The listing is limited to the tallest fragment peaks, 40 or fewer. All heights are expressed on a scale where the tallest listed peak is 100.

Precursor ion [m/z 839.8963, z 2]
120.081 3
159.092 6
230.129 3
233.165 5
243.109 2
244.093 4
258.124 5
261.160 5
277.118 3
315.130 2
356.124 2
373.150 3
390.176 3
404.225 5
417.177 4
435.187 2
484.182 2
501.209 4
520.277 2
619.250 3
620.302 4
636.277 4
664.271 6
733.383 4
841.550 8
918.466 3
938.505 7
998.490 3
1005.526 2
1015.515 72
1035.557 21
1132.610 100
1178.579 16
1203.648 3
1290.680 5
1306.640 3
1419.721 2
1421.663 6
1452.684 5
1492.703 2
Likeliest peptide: WADQYPNALTDTQR (prob. 99%)
Modifications: none | Chemical formula: C73H107N21O25 | Calculated mass: 1677.7747 Da | Mass error: +2.0 ppm | Bond coverage: 9 of 13 | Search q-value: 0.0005 | Precursor neutral mass: 1677.778 Da
Peak identities:
159.092 W immonium
230.129 a2
244.093 int(DQ)
258.124 b2
315.130 int(ADQ)
373.150 b3
404.225 y3
484.182 b4-NH3
501.209 b4
620.302 y5
636.277 a5
664.271 b5
733.383 y6
918.466 y8
998.490 y9-NH3
1015.515 y9
1178.579 y10
1306.640 y11
1421.663 y12
1492.703 y13

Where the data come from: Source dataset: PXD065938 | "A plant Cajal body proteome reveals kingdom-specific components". The sample was sourced from Nicotiana benthamiana. Conditions of this sample: material: leaf nuclear fractions and isolated Cajal bodies; extract: fluorescence-activated sorted nuclei and particles, crosslink reversed; method: label-free, Orbitrap Exploris 480, top20 HCD; pooled peak list. The enzyme used for digestion was trypsin. Where isotope peaks gave a fragment's charge, it was converted to its singly charged m/z.